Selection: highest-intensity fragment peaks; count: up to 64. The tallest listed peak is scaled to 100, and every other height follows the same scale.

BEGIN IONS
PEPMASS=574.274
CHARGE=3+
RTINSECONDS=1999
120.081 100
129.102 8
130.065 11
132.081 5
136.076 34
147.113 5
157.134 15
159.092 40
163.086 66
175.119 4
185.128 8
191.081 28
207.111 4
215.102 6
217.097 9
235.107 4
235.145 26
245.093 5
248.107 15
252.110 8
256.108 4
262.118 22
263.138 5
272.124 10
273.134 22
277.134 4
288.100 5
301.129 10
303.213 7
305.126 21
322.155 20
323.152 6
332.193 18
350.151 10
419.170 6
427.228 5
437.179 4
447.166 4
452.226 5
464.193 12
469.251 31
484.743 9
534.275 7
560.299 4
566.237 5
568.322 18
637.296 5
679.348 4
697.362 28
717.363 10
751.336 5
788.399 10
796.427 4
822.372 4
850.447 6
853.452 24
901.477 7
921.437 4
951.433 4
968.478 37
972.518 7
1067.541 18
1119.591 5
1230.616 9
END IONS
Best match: [+43.0058]-FNWYVDGVEVHNAK (prob. 80%)
Measured neutral mass: 1719.800 Da
Fragment assignments:
ion	m/z
F immonium	120.08
y1-H2O	129.10
Y immonium	136.08
y1	147.11
W immonium	159.09
a1	163.09
b1	191.08
int(VD)	215.10
int(YV-CO)	235.15
int(HN)	252.11
int(YV)	263.14
int(VDG)	272.12
int(NW-CO)	273.13
b2-NH3	288.10
int(NW)	301.13
b2	305.13
int(WY-CO)	322.16
y3	332.19
int(WY)	350.15
y8^2	427.23
y4-NH3	452.23
int(NWY)	464.19
y4	469.25
y9^2	484.74
y10^2	534.28
y5	568.32
y6-H2O	679.35
y6	697.36
y7	796.43
y8	853.45
y9	968.48
y10	1067.54
y11	1230.62

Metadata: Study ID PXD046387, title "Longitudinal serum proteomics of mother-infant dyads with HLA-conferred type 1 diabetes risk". Species sampled: Homo sapiens. Conditions of this sample: material: cord blood serum; clinical group: HLA-conferred type 1 diabetes risk; time: birth. enzyme=trypsin. Fragmentation by HCD; spectra measured on Q Exactive HF.